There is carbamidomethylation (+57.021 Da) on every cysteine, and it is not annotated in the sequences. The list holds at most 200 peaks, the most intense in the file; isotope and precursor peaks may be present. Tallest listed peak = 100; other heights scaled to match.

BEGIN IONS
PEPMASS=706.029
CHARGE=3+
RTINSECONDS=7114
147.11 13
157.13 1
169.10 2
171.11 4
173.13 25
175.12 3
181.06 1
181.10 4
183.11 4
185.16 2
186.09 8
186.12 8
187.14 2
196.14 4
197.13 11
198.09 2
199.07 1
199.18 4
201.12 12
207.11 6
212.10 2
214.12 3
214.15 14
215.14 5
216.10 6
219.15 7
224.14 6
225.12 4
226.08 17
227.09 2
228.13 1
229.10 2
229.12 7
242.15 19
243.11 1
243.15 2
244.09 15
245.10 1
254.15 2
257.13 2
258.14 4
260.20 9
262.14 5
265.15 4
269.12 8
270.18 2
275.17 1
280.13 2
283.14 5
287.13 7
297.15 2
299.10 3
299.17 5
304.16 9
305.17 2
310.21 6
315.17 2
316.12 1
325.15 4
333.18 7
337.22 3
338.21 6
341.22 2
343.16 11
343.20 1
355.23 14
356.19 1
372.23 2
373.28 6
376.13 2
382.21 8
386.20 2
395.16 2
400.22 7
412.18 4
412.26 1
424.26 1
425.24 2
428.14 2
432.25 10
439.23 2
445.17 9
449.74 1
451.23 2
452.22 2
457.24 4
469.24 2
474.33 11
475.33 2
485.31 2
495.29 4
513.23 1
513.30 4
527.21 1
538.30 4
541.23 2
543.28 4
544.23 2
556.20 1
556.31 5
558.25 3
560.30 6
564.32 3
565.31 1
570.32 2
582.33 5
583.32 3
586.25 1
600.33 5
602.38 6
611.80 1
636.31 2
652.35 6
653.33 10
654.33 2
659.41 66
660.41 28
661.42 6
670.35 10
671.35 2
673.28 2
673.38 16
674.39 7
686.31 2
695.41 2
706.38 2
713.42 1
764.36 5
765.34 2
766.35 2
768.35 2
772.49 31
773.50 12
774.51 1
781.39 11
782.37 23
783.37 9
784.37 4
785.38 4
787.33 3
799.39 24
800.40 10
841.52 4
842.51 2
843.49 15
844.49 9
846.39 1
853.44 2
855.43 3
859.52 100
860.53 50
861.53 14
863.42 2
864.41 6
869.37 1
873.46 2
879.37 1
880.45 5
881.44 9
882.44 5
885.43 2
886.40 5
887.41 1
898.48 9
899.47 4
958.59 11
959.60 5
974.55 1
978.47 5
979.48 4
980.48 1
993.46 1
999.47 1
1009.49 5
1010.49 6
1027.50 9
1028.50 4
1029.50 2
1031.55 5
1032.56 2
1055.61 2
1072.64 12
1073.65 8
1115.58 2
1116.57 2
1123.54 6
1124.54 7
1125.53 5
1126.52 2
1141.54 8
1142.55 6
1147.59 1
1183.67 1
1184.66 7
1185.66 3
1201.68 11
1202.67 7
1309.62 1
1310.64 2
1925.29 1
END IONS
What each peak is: 147.11 y1 +K, 262.14 y2 +D, 333.18 y3 +A, 432.25 y4 +V, 560.30 y5 +Q, 673.38 y6 +I, 843.49 y8 +GI, 1031.55 y10 +GM, 201.12 b2 +SL, 258.14 b3 +G, 386.20 b4 +Q, 457.24 b5 +A, 570.32 b6 +I, 315.17 y3-18, 543.28 y5-17, 183.11 b2-18, 439.23 b5-18, 1124.54 b12-18, 173.13 a2, 674.39 y6 isotope, 844.49 y8 isotope, 1032.56 y10 isotope
Sequence: SLGQAIANTNDGMGIIQVADK
Assignment confidence: 0.99
Mods: none | Matched intensity: 13% | Bond coverage: 13 of 20 | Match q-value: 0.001 | Protein match: Flagellin A (flaA, P0A0S1) | Protein's organism: Helicobacter pylori | Measured neutral mass: 2115.065 Da

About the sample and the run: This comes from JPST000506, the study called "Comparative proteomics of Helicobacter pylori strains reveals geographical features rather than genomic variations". Recorded for this sample: organism: Helicobacter pylori. For digestion, trypsin was used.